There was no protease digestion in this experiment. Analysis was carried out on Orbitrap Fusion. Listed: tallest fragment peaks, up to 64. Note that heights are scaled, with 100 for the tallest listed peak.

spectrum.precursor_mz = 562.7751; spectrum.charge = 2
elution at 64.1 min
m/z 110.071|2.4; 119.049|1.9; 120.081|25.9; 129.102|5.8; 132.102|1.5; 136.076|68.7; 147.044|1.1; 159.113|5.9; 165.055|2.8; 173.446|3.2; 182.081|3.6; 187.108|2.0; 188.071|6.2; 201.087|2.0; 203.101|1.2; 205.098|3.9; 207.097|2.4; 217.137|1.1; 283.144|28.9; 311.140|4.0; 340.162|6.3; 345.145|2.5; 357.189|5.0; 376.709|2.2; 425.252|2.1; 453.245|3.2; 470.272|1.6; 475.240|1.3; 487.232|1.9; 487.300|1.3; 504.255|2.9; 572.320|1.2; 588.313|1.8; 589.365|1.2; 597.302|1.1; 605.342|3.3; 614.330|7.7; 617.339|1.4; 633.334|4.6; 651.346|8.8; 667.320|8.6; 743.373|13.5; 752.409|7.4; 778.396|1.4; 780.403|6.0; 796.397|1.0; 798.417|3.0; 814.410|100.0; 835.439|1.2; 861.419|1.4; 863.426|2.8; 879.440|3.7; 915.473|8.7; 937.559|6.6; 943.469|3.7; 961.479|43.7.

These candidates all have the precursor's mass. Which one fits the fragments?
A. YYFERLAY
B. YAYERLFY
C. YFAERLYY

Candidate C.

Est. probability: 99%
Marked peaks:
120.081,Imm-F
136.076,Imm-Y
182.081,y1
201.087,internal AE
283.144,a2
311.140,b2
345.145,y2
357.189,internal AER
470.272,internal AERL
504.255,internal FAER
597.302,y4-NH3
614.330,y4
667.320,b5
743.373,y5
752.409,a6
780.403,b6
796.397,y6-H2O
814.410,y6
915.473,a7
943.469,b7
961.479,y7